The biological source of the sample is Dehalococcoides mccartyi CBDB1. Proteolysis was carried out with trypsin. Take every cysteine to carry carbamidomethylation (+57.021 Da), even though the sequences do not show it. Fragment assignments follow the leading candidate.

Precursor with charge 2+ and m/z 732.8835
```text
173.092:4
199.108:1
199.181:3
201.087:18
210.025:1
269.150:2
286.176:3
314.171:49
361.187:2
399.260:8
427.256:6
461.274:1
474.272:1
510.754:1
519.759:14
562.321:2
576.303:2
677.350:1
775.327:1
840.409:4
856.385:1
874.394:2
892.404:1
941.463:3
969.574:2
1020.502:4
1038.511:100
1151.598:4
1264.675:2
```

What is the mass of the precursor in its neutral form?
1463.752 Da [(m/z − 1.00728) × 2].

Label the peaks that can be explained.
- a2, 173.092
- int(PT), 199.108
- b2, 201.087
- a3, 286.176
- b3, 314.171
- a4, 399.260
- b4, 427.256
- y5, 461.274
- y10-H2O++, 510.754
- y10++, 519.759
- y6, 562.321
- y11++, 576.303
- y7, 677.350
- y8, 840.409
- y9, 941.463
- y10-H2O, 1020.502
- y10, 1038.511
- y11, 1151.598
- y12, 1264.675

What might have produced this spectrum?
AELIPTYDTAGSVK (prob. 0.99)

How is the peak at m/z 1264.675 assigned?
m/z 1264.675 is identified as y12, representing the last 12 residues (LIPTYDTAGSVK), charge 1+.